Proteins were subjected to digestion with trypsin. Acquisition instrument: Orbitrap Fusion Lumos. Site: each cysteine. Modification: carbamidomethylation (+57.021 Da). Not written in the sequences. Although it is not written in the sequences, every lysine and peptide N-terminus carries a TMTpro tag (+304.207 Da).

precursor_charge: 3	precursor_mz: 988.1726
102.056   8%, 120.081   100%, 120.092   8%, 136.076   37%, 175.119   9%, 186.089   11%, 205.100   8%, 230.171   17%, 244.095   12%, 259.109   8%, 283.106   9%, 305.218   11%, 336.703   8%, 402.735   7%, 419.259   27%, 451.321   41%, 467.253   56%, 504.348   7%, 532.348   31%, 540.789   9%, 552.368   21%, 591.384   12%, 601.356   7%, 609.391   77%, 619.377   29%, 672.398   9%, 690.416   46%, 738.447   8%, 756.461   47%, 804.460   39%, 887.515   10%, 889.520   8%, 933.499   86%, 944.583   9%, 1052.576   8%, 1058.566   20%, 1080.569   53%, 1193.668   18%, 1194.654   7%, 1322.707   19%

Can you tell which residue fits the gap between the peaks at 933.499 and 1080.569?
The residue matching the gap of 147.070 is phenylalanine (F), residue mass 147.068.

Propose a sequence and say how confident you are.
NISANEFLEFGSYQGNMFGTK
Probability: 0.99
Other possibilities: n/a

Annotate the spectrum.
451.321: y1 +K; 552.368: y2 +T; 609.391: y3 +G; 756.461: y4 +F; 1058.566: y7 +GNM; 419.259: b1 +N; 532.348: b2 +I; 619.377: b3 +S; 690.416: b4 +A; 804.460: b5 +N; 933.499: b6 +E; 1080.569: b7 +F; 1322.707: b9 +LE; 738.447: y4-H2O; 672.398: b4-H2O; 504.348: a2; 591.384: a3; 1052.576: a7; 186.089: internal AN; 205.100: internal FG; 244.095: internal NE; 102.056: Imm-E; 120.081: Imm-F; 136.076: Imm-Y; 305.218: cleaved tag

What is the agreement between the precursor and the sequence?
Since the calculated m/z is 988.1682, the error works out to +4.4 ppm.

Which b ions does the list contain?
b1, b2, b3, b4, b5, b6, b7 and b9.

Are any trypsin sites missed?
Count: 0.